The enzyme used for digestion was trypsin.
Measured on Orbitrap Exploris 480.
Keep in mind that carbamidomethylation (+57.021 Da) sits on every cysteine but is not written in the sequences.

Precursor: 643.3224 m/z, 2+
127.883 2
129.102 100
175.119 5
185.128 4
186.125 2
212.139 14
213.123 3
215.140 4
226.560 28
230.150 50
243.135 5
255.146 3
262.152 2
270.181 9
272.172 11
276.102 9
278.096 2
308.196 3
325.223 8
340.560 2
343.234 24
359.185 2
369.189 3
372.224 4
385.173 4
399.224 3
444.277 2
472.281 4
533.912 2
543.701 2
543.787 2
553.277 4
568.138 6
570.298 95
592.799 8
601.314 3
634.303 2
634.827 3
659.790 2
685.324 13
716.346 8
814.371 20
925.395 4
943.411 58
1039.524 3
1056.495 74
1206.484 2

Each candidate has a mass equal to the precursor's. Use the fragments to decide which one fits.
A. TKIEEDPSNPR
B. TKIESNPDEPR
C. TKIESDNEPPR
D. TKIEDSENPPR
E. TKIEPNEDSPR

A (TKIEEDPSNPR). Matches (b and y ions) = 13 for A, 9 for B, 9 for C, 9 for D and 9 for E.

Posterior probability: 99%
Fragment ions: 570.30 [y5] | 1056.50 [y9] | 943.41 [y8] | 230.15 [b2] | 343.23 [b3] | 814.37 [y7] | 212.14 [b2-H2O] | 685.32 [y6] | 272.17 [y2] | 325.22 [b3-H2O] | 592.80 [y10(2+)] | 716.35 [b6] | 243.14 [int. IE] | 175.12 [y1] | 553.28 [y5-NH3] | 925.40 [y8-H2O] | 472.28 [b4] | 215.14 [int. IE-CO] | 255.15 [y2-NH3] | 369.19 [y3-NH3] | 213.12 [b2-NH3] | 601.31 [b5]